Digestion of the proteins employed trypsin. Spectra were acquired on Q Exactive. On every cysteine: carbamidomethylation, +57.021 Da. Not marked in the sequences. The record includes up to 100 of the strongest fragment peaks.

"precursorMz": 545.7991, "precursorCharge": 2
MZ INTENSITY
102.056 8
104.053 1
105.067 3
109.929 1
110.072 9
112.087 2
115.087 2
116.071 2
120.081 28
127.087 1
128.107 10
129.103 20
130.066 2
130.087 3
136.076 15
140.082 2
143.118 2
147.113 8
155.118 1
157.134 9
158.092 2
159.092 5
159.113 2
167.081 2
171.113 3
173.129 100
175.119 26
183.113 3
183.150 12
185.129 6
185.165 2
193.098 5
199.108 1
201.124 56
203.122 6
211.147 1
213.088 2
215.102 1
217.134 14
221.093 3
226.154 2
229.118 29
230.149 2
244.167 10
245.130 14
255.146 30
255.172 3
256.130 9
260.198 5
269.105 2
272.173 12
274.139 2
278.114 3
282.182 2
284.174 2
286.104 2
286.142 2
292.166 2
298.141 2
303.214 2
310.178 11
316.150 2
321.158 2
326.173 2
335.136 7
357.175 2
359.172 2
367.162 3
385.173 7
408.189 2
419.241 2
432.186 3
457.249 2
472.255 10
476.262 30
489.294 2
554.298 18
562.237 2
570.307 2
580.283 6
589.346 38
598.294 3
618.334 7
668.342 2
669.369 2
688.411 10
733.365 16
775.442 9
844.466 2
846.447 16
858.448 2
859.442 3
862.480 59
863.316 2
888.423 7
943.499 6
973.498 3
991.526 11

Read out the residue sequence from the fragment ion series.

The precursor ion (m/z 545.7991, charge 2+) has a neutral mass of 1089.584 Da.

y series, read from the C-terminus, starting from water plus a proton (19.018):
y1 175.119: +156.101 = R
y2 272.173: +97.054 = P
y3 419.241: +147.068 = F
y4 476.262: +57.021 = G
y5 589.346: +113.084 = L/I
y6 688.411: +99.065 = V
y7 775.442: +87.031 = S
y8 862.480: +87.038 = S
y9 991.526: +129.046 = possibly E
The last y ion falls 99.06 short of MH+, which corresponds to V

b ladder, starting at 1.007 for a proton, read from the N-terminus:
b2 229.118: +228.111 = perhaps D + L/I, or E + V, or M + P (order unknown)
b3 316.150: +87.032 = S

The steps fix V[gap 129.046]SSVLGFPR, where a mass stands for residues that they leave open. L is written for L/I.

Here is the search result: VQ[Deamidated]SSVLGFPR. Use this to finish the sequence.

Q[Deamidated] weighs 129.043, for the gap of 129.046.
The whole peptide comes to 1089.582 Da, against 1089.584 measured.

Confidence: 0.99
Fragment matches: 112.087 [imm(R-NH3)]; 120.081 [imm(F)]; 143.118 [internal LG-CO]; 158.092 [y1-NH3]; 171.113 [internal LG]; 175.119 [y1]; 201.124 [a2]; 217.134 [internal FP-CO]; 229.118 [b2]; 245.130 [internal FP]; 255.146 [y2-NH3]; 256.130 [internal SSV-H2O]; 272.173 [y2]; 274.139 [internal SSV]; 298.141 [b3-H2O]; 316.150 [b3]; 385.173 [b4-H2O]; 419.241 [y3]; 476.262 [y4]; 589.346 [y5]; 688.411 [y6]; 775.442 [y7]; 844.466 [y8-H2O]; 862.480 [y8]; 991.526 [y9]